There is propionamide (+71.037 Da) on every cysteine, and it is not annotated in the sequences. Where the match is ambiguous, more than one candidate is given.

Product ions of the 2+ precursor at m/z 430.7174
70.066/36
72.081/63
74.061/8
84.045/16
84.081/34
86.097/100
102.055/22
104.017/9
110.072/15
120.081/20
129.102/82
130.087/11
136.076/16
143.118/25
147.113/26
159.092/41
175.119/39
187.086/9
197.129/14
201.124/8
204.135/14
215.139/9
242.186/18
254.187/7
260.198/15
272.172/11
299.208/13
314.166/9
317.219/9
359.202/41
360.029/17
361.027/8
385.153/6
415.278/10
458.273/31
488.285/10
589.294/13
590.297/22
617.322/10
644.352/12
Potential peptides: {"ESWVSPR": "very strong, 99%"}
Modified residues: none; Error: +1.7 ppm; Share of listed intensity explained: 37%; Bond coverage: 5 of 6; Order taken from the database: E1-S2
Peak annotations: Imm-P (70.07); Imm-V (72.08); Imm-E-H2O (84.05); a1 (102.06); Imm-W (159.09); y1 (175.12); y2 (272.17); y5-NH3++ (314.17); y3 (359.20); b3-H2O (385.15); y4 (458.27); y5 (644.35)

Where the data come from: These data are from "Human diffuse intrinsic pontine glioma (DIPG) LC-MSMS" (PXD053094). The biological material was derived from Homo sapiens. Sample details: material: anti-Flag immunoprecipitate from whole-cell lysate; extract: Flag affinity pull-down, SDS-PAGE gel bands. The proteins were cleaved with trypsin. Precursors were fragmented using HCD; instrument: Q Exactive HF.